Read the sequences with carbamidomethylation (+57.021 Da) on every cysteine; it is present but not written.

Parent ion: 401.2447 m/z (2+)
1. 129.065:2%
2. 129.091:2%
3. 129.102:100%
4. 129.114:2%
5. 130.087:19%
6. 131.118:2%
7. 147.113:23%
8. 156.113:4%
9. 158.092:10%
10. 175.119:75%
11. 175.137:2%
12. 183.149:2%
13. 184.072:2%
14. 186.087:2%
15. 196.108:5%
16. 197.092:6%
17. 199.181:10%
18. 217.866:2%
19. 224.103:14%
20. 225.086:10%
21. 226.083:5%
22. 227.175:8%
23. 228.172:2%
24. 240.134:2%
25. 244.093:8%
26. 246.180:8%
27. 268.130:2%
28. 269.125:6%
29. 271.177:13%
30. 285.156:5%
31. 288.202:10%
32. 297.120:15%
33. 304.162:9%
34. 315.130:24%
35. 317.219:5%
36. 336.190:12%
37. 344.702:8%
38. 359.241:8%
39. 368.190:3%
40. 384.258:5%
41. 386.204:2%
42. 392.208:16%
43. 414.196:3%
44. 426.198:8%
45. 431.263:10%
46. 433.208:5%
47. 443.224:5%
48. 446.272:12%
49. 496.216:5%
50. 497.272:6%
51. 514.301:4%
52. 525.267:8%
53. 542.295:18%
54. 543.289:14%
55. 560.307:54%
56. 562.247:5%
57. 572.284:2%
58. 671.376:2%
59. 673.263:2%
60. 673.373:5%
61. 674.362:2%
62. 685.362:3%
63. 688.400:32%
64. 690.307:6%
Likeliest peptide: IKENAVK 0.99
PTMs: none; Formula: C35H64N10O11; Cleavages seen: 6 of 6; Source protein: Aldo-keto reductase family 1 member B7 (Akr1b7, P21300); Residues: 63-69; Species: Mus musculus; Measured neutral mass: 800.475 Da; Order not fixed by the main ion series: none
Peak labels: 129.10 -> y1-H2O, 130.09 -> y1-NH3, 147.11 -> y1, 228.17 -> y2-H2O, 246.18 -> y2, 285.16 -> internal-NAV, 297.12 -> internal-ENA-H2O, 315.13 -> internal-ENA, 317.22 -> y3, 336.19 -> y6-NH3++, 344.70 -> y6++, 414.20 -> internal-ENAV, 431.26 -> y4, 443.22 -> internal-KENA, 542.30 -> y5-H2O, 560.31 -> y5, 671.38 -> y6-NH3, 688.40 -> y6

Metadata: The sample was taken from Mus musculus. The sample: material: prostate; treatment: untreated; time: 8 weeks. The enzyme used for digestion was trypsin. Instrument and fragmentation method: Q Exactive, HCD.